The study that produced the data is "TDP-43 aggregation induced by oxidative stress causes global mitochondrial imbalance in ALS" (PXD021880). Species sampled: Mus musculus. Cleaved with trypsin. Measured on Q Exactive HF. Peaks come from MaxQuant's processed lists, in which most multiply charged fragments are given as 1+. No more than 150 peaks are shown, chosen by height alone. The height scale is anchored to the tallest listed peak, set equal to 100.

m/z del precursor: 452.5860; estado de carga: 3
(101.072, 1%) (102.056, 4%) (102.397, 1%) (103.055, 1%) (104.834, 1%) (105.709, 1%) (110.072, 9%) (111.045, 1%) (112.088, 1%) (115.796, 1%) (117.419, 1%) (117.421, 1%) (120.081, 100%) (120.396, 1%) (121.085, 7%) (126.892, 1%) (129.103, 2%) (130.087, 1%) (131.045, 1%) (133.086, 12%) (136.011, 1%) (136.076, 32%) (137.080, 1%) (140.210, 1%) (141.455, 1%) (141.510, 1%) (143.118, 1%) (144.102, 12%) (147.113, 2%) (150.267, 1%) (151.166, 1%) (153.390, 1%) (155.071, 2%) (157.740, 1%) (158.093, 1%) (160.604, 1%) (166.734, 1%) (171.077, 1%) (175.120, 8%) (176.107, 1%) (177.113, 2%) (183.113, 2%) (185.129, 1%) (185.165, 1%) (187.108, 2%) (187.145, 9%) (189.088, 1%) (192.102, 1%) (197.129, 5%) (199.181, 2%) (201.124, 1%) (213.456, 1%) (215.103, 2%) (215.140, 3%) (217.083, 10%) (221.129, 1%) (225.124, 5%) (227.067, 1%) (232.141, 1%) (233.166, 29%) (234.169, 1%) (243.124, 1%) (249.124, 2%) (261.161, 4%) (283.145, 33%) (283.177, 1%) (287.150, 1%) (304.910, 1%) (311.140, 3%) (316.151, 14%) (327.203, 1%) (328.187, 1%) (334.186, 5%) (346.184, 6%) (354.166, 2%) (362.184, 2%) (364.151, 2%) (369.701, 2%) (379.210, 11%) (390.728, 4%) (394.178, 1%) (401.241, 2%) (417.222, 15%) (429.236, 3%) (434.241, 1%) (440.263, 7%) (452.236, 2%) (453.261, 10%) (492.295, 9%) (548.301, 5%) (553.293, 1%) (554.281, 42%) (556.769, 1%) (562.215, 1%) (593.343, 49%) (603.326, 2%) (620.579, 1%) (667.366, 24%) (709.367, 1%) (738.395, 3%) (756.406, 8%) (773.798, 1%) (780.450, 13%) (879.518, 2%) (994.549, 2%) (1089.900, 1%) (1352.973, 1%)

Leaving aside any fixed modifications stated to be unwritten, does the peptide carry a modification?
Modifications to report: none.

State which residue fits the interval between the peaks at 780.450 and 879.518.
The distance between the peaks is 99.068, which fits the residue mass of valine (V), 99.068.

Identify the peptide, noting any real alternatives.
#1 LFTDVLLHAGNR (prob. 99%)

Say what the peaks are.
175.120 is y1; 346.184 is y3; 417.222 is y4; 554.281 is y5; 667.366 is y6; 334.186 is y6^2; 780.450 is y7; 390.728 is y7^2; 879.518 is y8; 440.263 is y8^2; 994.549 is y9; 548.301 is y10^2; 261.161 is b2; 158.093 is y1-17; 233.166 is a2; 187.108 is internal DV-28; 189.088 is internal TD-28; 215.103 is internal DV; 217.083 is internal TD; 221.129 is internal FT-28; 249.124 is internal FT; 316.151 is internal TDV; 328.187 is internal DVL; 364.151 is internal FTD; 379.210 is internal LHAG; 429.236 is internal TDVL; 110.072 is imm(H); 112.088 is imm(R-17); 120.081 is imm(F); 121.085 is imm(F)+i; 234.169 is a2+i

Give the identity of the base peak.
The signal at m/z 120.081 corresponds to imm(F), namely the immonium ion of phenylalanine.

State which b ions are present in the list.
b2.